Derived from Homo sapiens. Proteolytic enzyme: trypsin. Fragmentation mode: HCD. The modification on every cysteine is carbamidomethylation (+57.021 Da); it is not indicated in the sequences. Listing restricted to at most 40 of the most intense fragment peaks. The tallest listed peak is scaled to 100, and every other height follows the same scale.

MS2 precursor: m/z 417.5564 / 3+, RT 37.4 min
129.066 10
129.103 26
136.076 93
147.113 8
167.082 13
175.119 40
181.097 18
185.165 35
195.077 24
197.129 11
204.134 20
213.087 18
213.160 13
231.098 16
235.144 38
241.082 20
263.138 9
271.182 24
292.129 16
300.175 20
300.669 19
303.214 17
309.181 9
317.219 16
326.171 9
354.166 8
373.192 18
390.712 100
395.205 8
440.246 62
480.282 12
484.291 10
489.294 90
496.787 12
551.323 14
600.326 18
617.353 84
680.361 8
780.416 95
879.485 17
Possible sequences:
* EEIVYQWKR [99%]
PTMs: none
Mass error: +1.5 ppm
Backbone bonds with an ion: 7 of 8
Organism: Homo sapiens
Measured neutral mass: 1249.647 Da
What each peak is:
129.066 10 n/a
129.103 26 n/a
136.076 93 imm Y
147.113 8 n/a
167.082 13 n/a
175.119 40 y1
181.097 18 n/a
185.165 35 internal IV-CO
195.077 24 n/a
197.129 11 n/a
204.134 20 n/a
213.087 18 n/a
213.160 13 internal IV
231.098 16 a2
235.144 38 internal VY-CO
241.082 20 b2-H2O
263.138 9 internal VY
271.182 24 n/a
292.129 16 internal YQ
300.175 20 n/a
300.669 19 y4-NH3^2+
303.214 17 y2
309.181 9 y4^2+
317.219 16 n/a
326.171 9 n/a
354.166 8 b3-H2O
373.192 18 n/a
390.712 100 y5^2+
395.205 8 n/a
440.246 62 y6^2+
480.282 12 n/a
484.291 10 n/a
489.294 90 y3
496.787 12 y7^2+
551.323 14 n/a
600.326 18 y4-NH3
617.353 84 y4
680.361 8 n/a
780.416 95 y5
879.485 17 y6